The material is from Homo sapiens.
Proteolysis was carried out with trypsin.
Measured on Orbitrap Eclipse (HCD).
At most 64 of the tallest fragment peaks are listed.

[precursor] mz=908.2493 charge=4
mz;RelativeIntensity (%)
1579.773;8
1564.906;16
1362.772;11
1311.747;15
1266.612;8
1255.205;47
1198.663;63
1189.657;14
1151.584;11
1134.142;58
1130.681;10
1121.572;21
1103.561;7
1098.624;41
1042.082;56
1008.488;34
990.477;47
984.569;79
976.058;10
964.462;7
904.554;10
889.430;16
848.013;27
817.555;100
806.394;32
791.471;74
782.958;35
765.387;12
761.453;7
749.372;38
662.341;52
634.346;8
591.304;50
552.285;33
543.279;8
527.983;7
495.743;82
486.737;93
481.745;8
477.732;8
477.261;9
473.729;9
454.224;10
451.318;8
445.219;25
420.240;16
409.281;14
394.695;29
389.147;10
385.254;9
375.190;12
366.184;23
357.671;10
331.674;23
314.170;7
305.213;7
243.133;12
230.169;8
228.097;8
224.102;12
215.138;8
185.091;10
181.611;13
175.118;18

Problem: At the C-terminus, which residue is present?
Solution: Arginine, R.

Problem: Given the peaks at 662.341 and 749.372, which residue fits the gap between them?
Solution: A difference of 87.031 is observed; it matches serine (S), residue mass 87.032.

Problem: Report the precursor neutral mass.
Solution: 3628.968 Da; that is (m/z − 1.00728) times 4.

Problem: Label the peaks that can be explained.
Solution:
y(1): 175.118
y(3): 385.254
y(4): 817.555
y(4)^2: 409.281
y(7): 1130.681
y(11)^2: 791.471
y(11)^3: 527.983
y(12)^2: 848.013
y(13)^2: 904.554
y(14)^2: 984.569
y(15)^2: 1042.082
y(16)^2: 1098.624
y(17)^2: 1134.142
y(18)^2: 1198.663
y(19)^2: 1255.205
y(20)^2: 1311.747
b(1): 420.240
b(2): 477.261
b(3): 591.304
b(4): 662.341
b(5): 749.372
b(6): 806.394
b(8): 1008.488
b(9): 1121.572
y(11)-NH3: 1564.906
y(11)-NH3^2: 782.958
y(14)-NH3^2: 976.058
y(18)-H2O^2: 1189.657
b(7)-H2O: 889.430
b(8)-H2O: 990.477
b(9)-H2O: 1103.561
a(4): 634.346
int(TL): 215.138
int(LE): 243.133
int(LEA): 314.170
int(LDC(cam)): 389.147
cleaved tag: 305.213

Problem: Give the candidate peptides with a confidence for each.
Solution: (tmtpro)-DGNASGTTLLEALDC(cam)ILPPTRPTDK(tmtpro)PLR (0.99)